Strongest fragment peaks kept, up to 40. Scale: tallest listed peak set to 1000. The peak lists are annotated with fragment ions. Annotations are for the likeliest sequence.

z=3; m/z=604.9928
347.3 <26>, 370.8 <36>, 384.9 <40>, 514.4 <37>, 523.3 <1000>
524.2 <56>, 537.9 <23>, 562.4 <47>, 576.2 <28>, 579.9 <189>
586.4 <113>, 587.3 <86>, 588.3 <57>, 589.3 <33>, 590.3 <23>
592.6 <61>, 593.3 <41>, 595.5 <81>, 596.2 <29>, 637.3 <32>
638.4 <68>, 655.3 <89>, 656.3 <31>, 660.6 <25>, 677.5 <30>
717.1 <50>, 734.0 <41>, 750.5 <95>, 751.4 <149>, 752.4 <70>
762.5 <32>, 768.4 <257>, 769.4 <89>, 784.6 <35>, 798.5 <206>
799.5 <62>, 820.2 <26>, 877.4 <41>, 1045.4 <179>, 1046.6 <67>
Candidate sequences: no peptide assigned

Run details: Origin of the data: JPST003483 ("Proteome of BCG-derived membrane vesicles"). This one is from Mycobacterium tuberculosis variant bovis BCG. Experimental condition: strain: BCG; material: membrane vesicles; extract: SDS-PAGE in-gel tryptic digest. Peptides were produced with trypsin as the protease. Measured on LTQ Orbitrap Velos Pro. Expect fragment mass errors of up to 0.5 m/z.